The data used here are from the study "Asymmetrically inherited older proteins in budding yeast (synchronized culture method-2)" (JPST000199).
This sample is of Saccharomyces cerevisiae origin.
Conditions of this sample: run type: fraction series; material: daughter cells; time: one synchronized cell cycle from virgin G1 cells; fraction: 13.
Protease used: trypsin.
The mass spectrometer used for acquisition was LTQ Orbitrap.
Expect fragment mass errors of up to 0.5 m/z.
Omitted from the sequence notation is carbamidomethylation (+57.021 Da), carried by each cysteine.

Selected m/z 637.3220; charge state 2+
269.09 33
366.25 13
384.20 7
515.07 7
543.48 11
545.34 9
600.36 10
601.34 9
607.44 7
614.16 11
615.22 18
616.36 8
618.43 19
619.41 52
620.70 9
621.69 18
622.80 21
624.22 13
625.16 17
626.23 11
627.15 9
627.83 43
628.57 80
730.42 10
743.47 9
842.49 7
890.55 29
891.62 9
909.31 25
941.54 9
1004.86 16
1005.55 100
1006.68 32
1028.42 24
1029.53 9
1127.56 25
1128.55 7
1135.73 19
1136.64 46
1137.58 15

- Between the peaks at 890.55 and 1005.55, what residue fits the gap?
  The two peaks differ by 115.00; this matches aspartate (D), residue mass 115.03.

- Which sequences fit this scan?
  HMDFSYQLVK(+6) 0.99

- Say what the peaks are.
  b2 at 269.09, b3-H2O at 366.25, b3 at 384.20, prec-H2O 2+ at 628.57, y6 at 743.47, y7 at 890.55, y7 iso1 at 891.62, b7 at 909.31, y8 at 1005.55, y8 iso1 at 1006.68, y9 at 1136.64, y9 iso1 at 1137.58